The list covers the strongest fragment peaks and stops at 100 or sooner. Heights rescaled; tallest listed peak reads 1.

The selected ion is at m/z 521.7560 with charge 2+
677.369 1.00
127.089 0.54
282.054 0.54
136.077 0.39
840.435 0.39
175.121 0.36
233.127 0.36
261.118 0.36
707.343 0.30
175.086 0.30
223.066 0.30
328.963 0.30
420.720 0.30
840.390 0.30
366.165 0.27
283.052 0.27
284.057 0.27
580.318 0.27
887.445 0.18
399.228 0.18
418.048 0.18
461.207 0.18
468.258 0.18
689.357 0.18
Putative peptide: AMYPYIER
Certainty: secure, 98%
Mods: none
Monoisotopic mass: 1041.4954 Da
Precursor error: +2.0 ppm
Bonds covered: 4 of 7
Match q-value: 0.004
Protein match: tRNA-dihydrouridine(20/20a) synthase (dusA, Q8X5V6)
Position in protein: 281-288
Taxon: Escherichia coli
Observed mass: 1041.497 Da
Order taken from the database: A1-M2, Y5-E7
Matched peaks:
ion	m/z
immonium Y	136.077
y1	175.121
y6^2+	420.720
y4	580.318
y5	677.369
y6	840.435

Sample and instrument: A mycobacterial DNA-binding protein with a long lysine-rich intrinsically disordered region was analysed for post-translational modifications by limited trypsin proteolysis. The native mycobacterial protein was compared with a recombinant version expressed in E. coli, which lacked the lysine methylation. Proteolytic enzyme: trypsin. Instrument = TripleTOF 5600.